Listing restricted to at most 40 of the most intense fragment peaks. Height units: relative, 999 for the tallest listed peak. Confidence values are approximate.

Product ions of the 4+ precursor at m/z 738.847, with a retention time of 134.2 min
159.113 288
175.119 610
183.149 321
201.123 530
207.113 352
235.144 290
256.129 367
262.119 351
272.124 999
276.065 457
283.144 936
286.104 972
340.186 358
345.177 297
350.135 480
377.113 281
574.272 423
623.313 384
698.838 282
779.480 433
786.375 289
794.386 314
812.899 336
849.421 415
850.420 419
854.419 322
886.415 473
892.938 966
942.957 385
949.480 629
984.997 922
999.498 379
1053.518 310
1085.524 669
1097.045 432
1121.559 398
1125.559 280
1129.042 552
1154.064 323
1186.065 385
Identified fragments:
y1	175.12
b3	272.12
y4	574.27
y10^2	698.84
y12^2	812.90
y6	850.42
y13-64^2	854.42
y13^2	886.42
y14^2	942.96
y15^2	999.50
y17-64^2	1053.52
y17^2	1085.52
y18-64^2	1097.05
y18^2	1129.04
y19-64^2	1154.06
y19^2	1186.07
Top hit: GDVYFNSGDLLM(+15.99)IDRENFIYFHDR (firm)
Mods: oxidation on M12 | Chemical formula: C133H190N34O41S | Calculated mass: 2951.3548 Da | Backbone bonds with an ion: 12 of 23 | Order taken from the database: G1-V3, Y4-F5, G8-D9, I13-D14, R15-F18, I19-Y20, F21-D23

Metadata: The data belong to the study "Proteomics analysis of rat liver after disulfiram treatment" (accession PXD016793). Sample: Rattus norvegicus. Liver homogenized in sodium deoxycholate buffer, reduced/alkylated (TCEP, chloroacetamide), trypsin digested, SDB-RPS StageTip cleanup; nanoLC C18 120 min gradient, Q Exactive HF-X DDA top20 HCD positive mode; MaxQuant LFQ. The digestion used trypsin. Fragment ions were generated by HCD.